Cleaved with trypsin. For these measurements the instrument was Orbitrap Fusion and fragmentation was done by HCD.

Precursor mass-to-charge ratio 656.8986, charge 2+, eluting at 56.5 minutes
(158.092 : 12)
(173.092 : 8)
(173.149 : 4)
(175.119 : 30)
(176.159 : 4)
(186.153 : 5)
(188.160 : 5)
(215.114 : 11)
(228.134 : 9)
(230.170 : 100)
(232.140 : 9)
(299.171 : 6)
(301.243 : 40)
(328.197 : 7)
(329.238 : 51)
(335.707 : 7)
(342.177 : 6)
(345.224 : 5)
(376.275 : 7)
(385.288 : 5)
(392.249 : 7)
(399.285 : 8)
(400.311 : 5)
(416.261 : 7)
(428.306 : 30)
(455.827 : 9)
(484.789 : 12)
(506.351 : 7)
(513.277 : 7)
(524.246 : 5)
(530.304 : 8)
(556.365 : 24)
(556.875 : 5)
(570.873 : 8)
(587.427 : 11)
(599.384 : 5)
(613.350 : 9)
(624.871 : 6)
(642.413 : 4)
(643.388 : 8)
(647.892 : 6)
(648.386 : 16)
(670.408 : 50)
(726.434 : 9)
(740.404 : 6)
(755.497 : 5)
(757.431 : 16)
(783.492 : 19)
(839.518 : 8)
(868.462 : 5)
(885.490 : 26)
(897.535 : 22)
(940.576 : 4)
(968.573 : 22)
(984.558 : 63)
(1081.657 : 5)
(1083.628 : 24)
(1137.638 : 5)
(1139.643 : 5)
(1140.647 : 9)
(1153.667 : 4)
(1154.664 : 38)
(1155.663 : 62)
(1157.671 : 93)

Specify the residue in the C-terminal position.
Arginine, R.

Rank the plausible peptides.
(tmt)-VVQNLNALGR
Posterior probability: 99%
Could also be: nothing close

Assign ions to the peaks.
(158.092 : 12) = y1-NH3
(173.092 : 8) = unknown
(173.149 : 4) = unknown
(175.119 : 30) = y1
(176.159 : 4) = unknown
(186.153 : 5) = unknown
(188.160 : 5) = unknown
(215.114 : 11) = y2-NH3
(228.134 : 9) = internal VQ
(230.170 : 100) = whole tag
(232.140 : 9) = y2
(299.171 : 6) = internal LNA
(301.243 : 40) = a1
(328.197 : 7) = y3-NH3
(329.238 : 51) = b1
(335.707 : 7) = unknown
(342.177 : 6) = internal VQN
(345.224 : 5) = y3
(376.275 : 7) = unknown
(385.288 : 5) = unknown
(392.249 : 7) = unknown
(399.285 : 8) = unknown
(400.311 : 5) = a2
(416.261 : 7) = y4
(428.306 : 30) = b2
(455.827 : 9) = unknown
(484.789 : 12) = unknown
(506.351 : 7) = unknown
(513.277 : 7) = y5-NH3
(524.246 : 5) = unknown
(530.304 : 8) = y5
(556.365 : 24) = b3
(556.875 : 5) = unknown
(570.873 : 8) = unknown
(587.427 : 11) = unknown
(599.384 : 5) = unknown
(613.350 : 9) = unknown
(624.871 : 6) = unknown
(642.413 : 4) = a4
(643.388 : 8) = y6
(647.892 : 6) = parent-H2O++
(648.386 : 16) = parent-NH3++
(670.408 : 50) = b4
(726.434 : 9) = unknown
(740.404 : 6) = y7-NH3
(755.497 : 5) = a5
(757.431 : 16) = y7
(783.492 : 19) = b5
(839.518 : 8) = unknown
(868.462 : 5) = y8-NH3
(885.490 : 26) = y8
(897.535 : 22) = b6
(940.576 : 4) = a7
(968.573 : 22) = b7
(984.558 : 63) = y9
(1081.657 : 5) = b8
(1083.628 : 24) = unknown
(1137.638 : 5) = unknown
(1139.643 : 5) = unknown
(1140.647 : 9) = unknown
(1153.667 : 4) = unknown
(1154.664 : 38) = unknown
(1155.663 : 62) = unknown
(1157.671 : 93) = unknown